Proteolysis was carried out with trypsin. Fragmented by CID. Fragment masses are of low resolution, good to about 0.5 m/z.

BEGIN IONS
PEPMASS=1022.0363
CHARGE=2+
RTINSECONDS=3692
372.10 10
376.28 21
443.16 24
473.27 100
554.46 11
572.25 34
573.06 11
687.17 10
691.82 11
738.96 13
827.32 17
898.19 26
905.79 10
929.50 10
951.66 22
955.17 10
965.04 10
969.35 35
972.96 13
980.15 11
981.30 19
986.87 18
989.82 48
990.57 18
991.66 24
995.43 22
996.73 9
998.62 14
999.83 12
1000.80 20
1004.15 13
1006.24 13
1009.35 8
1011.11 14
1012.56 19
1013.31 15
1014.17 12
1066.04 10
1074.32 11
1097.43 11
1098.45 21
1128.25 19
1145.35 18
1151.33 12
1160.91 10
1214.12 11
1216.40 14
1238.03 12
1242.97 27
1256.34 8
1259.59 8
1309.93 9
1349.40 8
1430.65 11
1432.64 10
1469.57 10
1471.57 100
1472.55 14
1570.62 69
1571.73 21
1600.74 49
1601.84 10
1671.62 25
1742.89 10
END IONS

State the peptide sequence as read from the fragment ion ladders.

The precursor has m/z 1022.0363 and charge 2+, which gives a neutral mass of 2042.058 Da.

From the C-terminus, the y series, with water plus one proton (19.018) as its origin:
y1 376.28: +357.26 = K(+229.16)
y2 473.27: +96.99 = P
y3 572.25: +98.98 = V
y4 687.17: +114.92 = D
y(n) 1074.32: +387.15 = unidentified residues
y(n) 1145.35: +71.03 = A
y(n) 1216.40: +71.05 = A
y(n) 1432.64: +216.24 = perhaps D + T, or E + S (order unknown)
y(n) 1600.74: +168.10 = perhaps A + P (order unknown)
y(n) 1671.62: +70.88 = A
y(n) 1742.89: +71.27 = A
Whole peptide (MH+) minus the last y ion: 300.18 = A with the terminal +229.16

b ions read from the N-terminal end; the starting point is a proton (1.007):
b2 372.10: +371.09 = a gap consistent with A + A, after taking off the terminal +229.16
b3 443.16: +71.06 = A
b(n) 827.32: +384.16 = unidentified residues
b(n) 898.19: +70.87 = A
b(n) 969.35: +71.16 = A
b(n) 1098.45: +129.10 = E
b(n) 1471.57: +373.12 = unidentified residues
b(n) 1570.62: +99.05 = V
Mass difference, last b ion to MH+ minus H2O: 454.43 = perhaps K(+229.16) + P (order unknown)

Given the precursor mass, the b ion at 1098.45 and the y ion at 687.17 break bonds that are 258.45 apart: a gap consistent with E + E

These steps get as far as [TMT6plex]-AAA[168.10][216.24]AAE[258.45]DVPK[TMT6plex], leaving the gaps open.

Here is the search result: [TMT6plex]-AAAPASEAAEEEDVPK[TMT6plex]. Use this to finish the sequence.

The gap of 168.10 is PA, calculated 168.090.
The gap of 216.24 is SE, calculated 216.075.
The gap of 258.45 is EE, calculated 258.085.
The peptide's calculated mass is 2042.057 Da.

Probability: 99%
Marked peaks: 372.10 -> b2 | 376.28 -> y1 | 443.16 -> b3 | 473.27 -> y2 | 572.25 -> y3 | 573.06 -> y3 M+1 | 687.17 -> y4 | 827.32 -> b7 | 898.19 -> b8 | 969.35 -> b9 | 1074.32 -> y7 | 1098.45 -> b10 | 1145.35 -> y8 | 1216.40 -> y9 | 1432.64 -> y11 | 1471.57 -> b13 | 1472.55 -> b13 M+1 | 1570.62 -> b14 | 1571.73 -> b14 M+1 | 1600.74 -> y13 | 1601.84 -> y13 M+1 | 1671.62 -> y14 | 1742.89 -> y15